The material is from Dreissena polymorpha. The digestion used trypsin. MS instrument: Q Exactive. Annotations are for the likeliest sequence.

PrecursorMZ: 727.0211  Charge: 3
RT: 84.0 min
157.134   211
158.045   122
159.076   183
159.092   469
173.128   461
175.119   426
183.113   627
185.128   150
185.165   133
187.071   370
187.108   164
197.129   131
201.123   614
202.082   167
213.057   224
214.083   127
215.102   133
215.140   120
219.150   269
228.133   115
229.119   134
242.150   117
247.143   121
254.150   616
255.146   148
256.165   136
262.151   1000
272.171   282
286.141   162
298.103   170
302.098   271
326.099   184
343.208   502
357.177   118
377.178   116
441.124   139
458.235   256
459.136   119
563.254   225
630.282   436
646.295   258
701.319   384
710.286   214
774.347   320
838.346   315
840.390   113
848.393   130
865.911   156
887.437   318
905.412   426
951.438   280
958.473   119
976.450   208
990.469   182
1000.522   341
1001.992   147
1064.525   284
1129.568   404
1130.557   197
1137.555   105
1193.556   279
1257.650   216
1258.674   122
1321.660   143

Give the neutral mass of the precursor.
In daltons, 2178.041, from (m/z − 1.00728) × 3.

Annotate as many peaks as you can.
y1 175.12
y2 262.15
y3 377.18
y4 563.25
y5 710.29
y6 838.35
y7 951.44
y8 1064.53
y9 1193.56
y10 1321.66
y13(2+) 840.39
b2 201.12
y5-CH4SO 646.30
y6-CH4SO 774.35
y7-CH4SO 887.44
y8-CH4SO 1000.52
y9-CH4SO 1129.57
y10-CH4SO 1257.65
b2-H2O 183.11
b3-H2O 254.15
a2 173.13
imm. W 159.09

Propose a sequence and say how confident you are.
LSALDDGWKELLQM[+15.9949]WDSR
Confidence: high

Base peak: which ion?
The ion y2 accounts for m/z 262.151: the last 2 residues (SR), charge 1+.

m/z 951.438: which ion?
m/z 951.438 = y7; the last 7 residues (LQMWDSR), charge 1+.